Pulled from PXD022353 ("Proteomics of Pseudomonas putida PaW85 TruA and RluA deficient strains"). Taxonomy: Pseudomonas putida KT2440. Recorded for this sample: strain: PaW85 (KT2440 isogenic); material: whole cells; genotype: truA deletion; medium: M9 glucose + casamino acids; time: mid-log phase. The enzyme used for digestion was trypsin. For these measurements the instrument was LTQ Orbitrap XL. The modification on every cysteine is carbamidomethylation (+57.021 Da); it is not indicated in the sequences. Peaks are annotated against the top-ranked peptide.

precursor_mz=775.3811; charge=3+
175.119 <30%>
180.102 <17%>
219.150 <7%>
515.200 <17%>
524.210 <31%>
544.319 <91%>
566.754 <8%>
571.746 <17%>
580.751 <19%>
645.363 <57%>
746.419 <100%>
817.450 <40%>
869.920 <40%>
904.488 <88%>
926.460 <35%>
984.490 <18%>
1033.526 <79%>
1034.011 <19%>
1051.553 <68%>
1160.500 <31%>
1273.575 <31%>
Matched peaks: y1 = 175.119 | y6 = 544.319 | y7 = 645.363 | y8 = 746.419 | y9 = 817.450 | y10 = 904.488 | y11 = 1051.553 | b8++ = 524.210 | b9 = 1160.500 | b9++ = 580.751 | b10 = 1273.575 | y11-H2O = 1033.526 | b8-H2O++ = 515.200 | b9-H2O++ = 571.746
Match: ECENREQTLLFSATTGGAALR [90%]
PTMs: only the fixed ones
Elemental formula: C96H158N30O35S
Precursor mass error: -0.5 ppm
Intensity explained: 83%
Bond coverage: 9 of 20
Source protein: ATP-dependent DEAD-box RNA helicase require for 50S ribosomal subunit biogenesis (srmB, Q88ED3)
Location: 172-192